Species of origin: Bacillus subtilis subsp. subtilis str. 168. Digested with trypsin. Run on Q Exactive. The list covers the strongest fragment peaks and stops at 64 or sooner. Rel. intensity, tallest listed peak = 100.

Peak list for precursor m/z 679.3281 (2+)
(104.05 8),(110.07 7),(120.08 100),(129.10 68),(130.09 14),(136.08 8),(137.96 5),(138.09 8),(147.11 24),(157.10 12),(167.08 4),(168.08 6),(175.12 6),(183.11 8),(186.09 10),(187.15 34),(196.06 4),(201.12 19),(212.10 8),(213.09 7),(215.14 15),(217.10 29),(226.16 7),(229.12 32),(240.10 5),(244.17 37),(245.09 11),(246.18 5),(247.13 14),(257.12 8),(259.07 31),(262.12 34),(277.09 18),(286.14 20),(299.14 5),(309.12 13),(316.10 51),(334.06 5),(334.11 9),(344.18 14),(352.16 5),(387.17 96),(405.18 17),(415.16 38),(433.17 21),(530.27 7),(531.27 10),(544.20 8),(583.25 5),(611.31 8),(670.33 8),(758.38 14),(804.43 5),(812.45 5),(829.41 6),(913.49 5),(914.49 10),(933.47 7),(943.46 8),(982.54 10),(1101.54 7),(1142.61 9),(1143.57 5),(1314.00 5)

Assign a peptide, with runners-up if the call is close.
QGASANAFTSFTR
Confidence in the match: high, 99%
Close rivals: none

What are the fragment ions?
175.12 [y1 +R] | 611.31 [y5] | 758.38 [y6 +F] | 829.41 [y7 +A] | 943.46 [y8 +N] | 1101.54 [y10 +SA] | 186.09 [b2 +QG] | 257.12 [b3 +A] | 168.08 [b2-18] | 240.10 [b3-17] | 583.25 [b7-17] | 670.33 [prec-18^2+] | 120.08 [imm(F)]

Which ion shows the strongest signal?
m/z 120.08 is imm(F): the immonium ion of phenylalanine.

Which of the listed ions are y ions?
y1, y5, y6, y7, y8 and y10.